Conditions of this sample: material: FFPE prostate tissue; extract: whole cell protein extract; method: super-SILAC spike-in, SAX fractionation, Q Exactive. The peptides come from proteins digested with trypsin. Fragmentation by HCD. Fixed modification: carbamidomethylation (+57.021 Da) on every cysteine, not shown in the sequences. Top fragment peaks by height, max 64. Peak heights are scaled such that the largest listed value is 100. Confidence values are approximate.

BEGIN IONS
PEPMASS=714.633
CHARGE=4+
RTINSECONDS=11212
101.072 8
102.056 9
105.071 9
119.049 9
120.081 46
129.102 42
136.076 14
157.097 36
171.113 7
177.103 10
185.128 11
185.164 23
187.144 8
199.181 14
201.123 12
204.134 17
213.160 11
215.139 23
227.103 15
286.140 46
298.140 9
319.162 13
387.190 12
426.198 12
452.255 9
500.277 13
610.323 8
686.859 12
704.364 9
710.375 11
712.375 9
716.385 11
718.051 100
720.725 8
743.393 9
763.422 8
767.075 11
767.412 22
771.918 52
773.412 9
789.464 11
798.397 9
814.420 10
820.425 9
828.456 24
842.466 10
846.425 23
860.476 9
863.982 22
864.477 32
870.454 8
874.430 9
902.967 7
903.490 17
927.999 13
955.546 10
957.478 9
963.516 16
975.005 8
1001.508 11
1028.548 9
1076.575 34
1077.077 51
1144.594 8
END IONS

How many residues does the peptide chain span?
It contains 28 residues.

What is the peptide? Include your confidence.
GVEITGFPEAQALGLEVFHAGTALKN(+0.98)GK
Reliability: very high, 99%
Close rivals: nothing close

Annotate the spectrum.
  101.072 immonium Q
  102.056 immonium E
  120.081 immonium F
  129.102 a2
  157.097 b2
  171.113 internal LG
  185.128 internal AL
  187.144 internal IT-CO
  204.134 y2
  215.139 internal IT
  227.103 internal PE
  286.140 b3
  298.140 internal PEA
  319.162 y3
  426.198 internal PEAQ
  500.277 b5
  610.323 internal PEAQAL
  686.859 y13++
  704.364 b7
  710.375 parent-NH3++++
  718.051 y21+++
  743.393 y14++
  767.075 y22+++
  767.412 y22+++ isotope
  771.918 y15++
  828.456 y16++
  842.466 y9-H2O
  860.476 y9
  863.982 y17++
  864.477 y17++ isotope
  927.999 y18++
  963.516 y19++
  1001.508 b10
  1076.575 y21++
  1077.077 y21++ isotope
  1144.594 y11

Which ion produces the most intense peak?
The signal at m/z 718.051 is annotated y21+++: the last 21 residues (PEAQALGLEVFHAGTALKNGK), charge 3+.

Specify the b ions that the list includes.
b2, b3, b5, b7 and b10.

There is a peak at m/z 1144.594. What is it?
Ion y11 is the peak at m/z 1144.594: the last 11 residues (FHAGTALKNGK), charge 1+.

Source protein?
Trifunctional purine biosynthetic protein adenosine-3 (GART, P22102), residues 351 to 378.